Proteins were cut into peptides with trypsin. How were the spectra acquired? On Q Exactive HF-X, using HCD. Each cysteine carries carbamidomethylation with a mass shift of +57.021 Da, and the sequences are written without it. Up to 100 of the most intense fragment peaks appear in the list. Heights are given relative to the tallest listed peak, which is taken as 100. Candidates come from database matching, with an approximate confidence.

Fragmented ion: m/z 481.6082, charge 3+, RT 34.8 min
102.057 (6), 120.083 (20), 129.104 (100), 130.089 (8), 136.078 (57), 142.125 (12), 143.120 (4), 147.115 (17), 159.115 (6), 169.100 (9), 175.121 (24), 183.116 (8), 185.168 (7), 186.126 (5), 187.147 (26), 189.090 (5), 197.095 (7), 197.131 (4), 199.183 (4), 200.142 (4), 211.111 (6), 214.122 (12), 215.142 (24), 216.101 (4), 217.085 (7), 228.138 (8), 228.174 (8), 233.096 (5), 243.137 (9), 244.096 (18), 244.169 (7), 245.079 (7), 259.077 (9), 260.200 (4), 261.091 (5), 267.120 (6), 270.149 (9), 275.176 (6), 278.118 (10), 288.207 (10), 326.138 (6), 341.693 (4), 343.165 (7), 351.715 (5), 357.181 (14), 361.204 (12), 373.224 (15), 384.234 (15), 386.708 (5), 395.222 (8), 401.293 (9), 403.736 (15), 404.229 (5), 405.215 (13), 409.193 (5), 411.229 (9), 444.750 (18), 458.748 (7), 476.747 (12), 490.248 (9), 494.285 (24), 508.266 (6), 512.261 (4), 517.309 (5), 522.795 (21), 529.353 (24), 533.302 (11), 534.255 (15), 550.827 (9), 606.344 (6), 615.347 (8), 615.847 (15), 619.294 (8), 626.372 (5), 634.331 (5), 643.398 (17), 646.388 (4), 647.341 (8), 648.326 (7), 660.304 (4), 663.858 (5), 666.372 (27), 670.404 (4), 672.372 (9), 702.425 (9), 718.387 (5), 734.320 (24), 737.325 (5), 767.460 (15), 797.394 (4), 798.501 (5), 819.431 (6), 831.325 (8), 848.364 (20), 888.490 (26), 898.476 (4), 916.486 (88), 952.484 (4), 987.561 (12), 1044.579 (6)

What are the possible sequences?
VNELVGEGKIEGAK, 99%

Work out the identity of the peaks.
147.115  y1
275.176  y3
517.309  y5
702.425  y7
351.715  y7++
888.490  y9
444.750  y9++
987.561  y10
494.285  y10++
550.827  y11++
615.347  y12++
672.372  y13++
214.122  b2
343.165  b3
129.104  y1-H2O
130.089  y1-NH3
200.142  y2-H2O
606.344  y12-H2O++
663.858  y13-NH3++
197.095  b2-NH3
326.138  b3-NH3
186.126  a2
102.057  E immonium
Probably co-isolated: ITSVKPTALETER [z=3] - y1 175.121, b2 215.142, y3 405.215, y4 534.255, y5 647.341, y6 718.387, y7 819.431, y8 916.486, y9 1044.579